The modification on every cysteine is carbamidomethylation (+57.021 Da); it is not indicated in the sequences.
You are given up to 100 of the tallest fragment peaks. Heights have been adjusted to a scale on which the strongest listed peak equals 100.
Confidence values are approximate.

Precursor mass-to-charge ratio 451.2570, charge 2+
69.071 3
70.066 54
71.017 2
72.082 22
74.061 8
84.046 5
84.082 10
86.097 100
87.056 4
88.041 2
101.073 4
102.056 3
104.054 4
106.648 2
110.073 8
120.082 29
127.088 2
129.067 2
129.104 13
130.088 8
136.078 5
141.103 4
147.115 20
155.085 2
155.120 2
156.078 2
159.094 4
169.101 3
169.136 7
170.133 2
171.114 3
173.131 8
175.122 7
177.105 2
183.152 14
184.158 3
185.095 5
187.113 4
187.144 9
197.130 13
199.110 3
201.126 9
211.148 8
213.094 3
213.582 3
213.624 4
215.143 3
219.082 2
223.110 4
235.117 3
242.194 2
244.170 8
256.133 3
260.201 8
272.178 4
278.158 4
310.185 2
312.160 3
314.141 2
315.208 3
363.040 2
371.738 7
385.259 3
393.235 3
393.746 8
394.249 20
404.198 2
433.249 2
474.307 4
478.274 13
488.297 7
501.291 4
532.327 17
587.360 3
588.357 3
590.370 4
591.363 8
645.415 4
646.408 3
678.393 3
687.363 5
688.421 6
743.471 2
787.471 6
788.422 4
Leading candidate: ITWWAPK, probable
Theoretical neutral mass: 900.4858 Da
Precursor mass error: +15.2 ppm
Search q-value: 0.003
Precursor neutral mass: 900.499 Da
Stretches of unproven order: none
Identified fragments: immonium L/I (86.10), immonium P (70.07), y_1 (147.12), b_2-H2O (197.13), y_1-H2O (129.10), immonium K-NH3 (84.08), a_2 (187.14), y_1-NH3 (130.09), y_2 (244.17), immonium T (74.06), y_5 (687.36), y_4 (501.29), immonium W (159.09), y_6 (788.42), y_3 (315.21), b_2 (215.14)

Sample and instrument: Sample species: Homo sapiens. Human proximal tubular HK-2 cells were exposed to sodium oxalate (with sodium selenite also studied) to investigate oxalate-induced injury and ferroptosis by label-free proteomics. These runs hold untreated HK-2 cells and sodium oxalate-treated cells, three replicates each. Conditions of this sample: strain: HK-2; material: cells; treatment: sodium oxalate. The proteins underwent trypsin digestion. The measurements used Q Exactive as the mass spectrometer and HCD for fragmentation.